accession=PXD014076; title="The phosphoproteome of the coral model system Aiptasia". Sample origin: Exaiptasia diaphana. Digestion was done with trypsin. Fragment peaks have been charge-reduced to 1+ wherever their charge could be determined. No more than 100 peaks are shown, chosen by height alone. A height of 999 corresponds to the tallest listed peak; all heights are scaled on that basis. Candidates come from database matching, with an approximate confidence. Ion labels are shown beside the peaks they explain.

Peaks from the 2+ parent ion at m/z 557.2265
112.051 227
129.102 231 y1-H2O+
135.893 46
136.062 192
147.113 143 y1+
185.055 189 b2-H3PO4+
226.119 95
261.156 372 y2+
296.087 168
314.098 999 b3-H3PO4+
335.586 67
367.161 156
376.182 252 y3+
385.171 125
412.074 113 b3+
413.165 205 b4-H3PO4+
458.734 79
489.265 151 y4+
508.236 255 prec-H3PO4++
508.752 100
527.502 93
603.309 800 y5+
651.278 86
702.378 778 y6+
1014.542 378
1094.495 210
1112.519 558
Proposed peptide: S[Phospho]DEVNIDNK
Est. probability: 99%
Other possibilities: -
Molecular formula: C41H69N12O22P
Matched intensity: 64%
Backbone bonds with an ion: 6 of 8
Observed mass: 1112.438 Da
Order not shown by the fragments: S1-E3